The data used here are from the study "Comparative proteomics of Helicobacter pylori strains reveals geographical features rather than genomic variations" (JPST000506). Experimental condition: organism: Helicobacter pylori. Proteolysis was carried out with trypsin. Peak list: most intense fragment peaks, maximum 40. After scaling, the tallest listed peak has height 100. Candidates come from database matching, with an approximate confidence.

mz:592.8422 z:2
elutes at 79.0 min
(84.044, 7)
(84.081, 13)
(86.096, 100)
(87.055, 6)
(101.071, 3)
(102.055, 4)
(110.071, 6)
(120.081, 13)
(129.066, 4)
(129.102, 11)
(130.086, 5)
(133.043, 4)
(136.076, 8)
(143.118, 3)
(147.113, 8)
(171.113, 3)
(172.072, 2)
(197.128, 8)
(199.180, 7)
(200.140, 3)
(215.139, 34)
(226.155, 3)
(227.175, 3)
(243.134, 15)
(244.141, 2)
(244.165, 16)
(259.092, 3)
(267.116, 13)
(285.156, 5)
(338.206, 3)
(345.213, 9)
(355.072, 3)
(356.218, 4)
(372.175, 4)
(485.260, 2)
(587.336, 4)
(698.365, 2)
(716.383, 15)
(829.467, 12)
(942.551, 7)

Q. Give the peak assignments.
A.
* 147.113 = y_1 +K
* 244.165 = y_2 +P
* 345.213 = y_3 +T
* 587.336 = y_5 +EI
* 716.383 = y_6 +E
* 829.467 = y_7 +I
* 942.551 = y_8 +I
* 243.134 = b_2 +EI
* 356.218 = b_3 +I
* 129.102 = y_1-H2O
* 130.086 = y_1-NH3
* 226.155 = y_2-H2O
* 338.206 = b_3-H2O
* 102.055 = a_1
* 215.139 = a_2
* 199.180 = int(II-CO)
* 227.175 = int(II)
* 259.092 = int(EE)
* 372.175 = int(IEE)
* 485.260 = int(IIEE)
* 84.044 = imm. E-H2O
* 84.081 = imm. K-NH3
* 86.096 = imm. L/I

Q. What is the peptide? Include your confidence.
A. EIIIEEITPK (0.99)

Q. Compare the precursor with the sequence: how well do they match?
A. Against the calculated m/z of 592.8423, the error is -0.1 ppm.

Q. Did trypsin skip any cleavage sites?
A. Missed cleavages: none.

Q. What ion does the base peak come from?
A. m/z: 86.096 | Ion: imm. L/I | Description: the immonium ion of leucine or isoleucine

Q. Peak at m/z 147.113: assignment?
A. Ion y_1 is the peak at m/z 147.113: the last residue (K), charge 1+.